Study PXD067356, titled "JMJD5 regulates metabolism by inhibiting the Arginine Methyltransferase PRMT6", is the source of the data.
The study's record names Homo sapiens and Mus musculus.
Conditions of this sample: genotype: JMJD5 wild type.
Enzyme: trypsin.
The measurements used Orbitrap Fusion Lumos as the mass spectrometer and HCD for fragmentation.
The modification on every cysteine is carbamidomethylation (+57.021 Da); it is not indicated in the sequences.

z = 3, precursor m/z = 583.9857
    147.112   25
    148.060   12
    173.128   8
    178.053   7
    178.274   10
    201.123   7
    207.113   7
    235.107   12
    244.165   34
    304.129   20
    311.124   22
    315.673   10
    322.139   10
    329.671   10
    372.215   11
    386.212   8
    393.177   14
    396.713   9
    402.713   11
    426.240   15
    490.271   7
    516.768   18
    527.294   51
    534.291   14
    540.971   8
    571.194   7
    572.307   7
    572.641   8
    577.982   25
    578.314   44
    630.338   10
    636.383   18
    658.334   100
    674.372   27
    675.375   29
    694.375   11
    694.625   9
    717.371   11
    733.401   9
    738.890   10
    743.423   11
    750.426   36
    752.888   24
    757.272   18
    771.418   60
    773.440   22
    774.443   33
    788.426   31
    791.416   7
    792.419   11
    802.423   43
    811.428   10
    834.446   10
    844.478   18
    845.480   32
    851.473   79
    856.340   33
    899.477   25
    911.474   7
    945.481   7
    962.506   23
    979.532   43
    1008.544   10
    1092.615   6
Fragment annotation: 147.112 y1, 636.383 y5, 750.426 y6, 851.473 y7, 426.240 y7 2+, 979.532 y8, 490.271 y8 2+, 1092.615 y9, 540.971 y13 3+, 527.294 b4, 658.334 b5, 329.671 b5 2+, 771.418 b6, 386.212 b6 2+, 899.477 b7, 717.371 b11 2+, 752.888 b12 2+, 802.423 b13 2+, 733.401 y6-NH3, 834.446 y7-NH3, 962.506 y8-NH3, 630.338 a5, 743.423 a6, 577.982 parent-H2O 3+, 578.314 parent-NH3 3+
Likeliest peptide: ERLQMLQTNYRAVK
Reliability: 0.98
Modified residues: none | Cleavages seen: 10 of 13 | Protein's organism: Homo sapiens | Order taken from the database: R2-Q4, Y10-R11
Looks chimeric with: ASYAVSETIPK [z=2] - 244.165 y2, 322.139 b3, 393.177 b4, 674.372 y6, 773.440 y7, 844.478 y8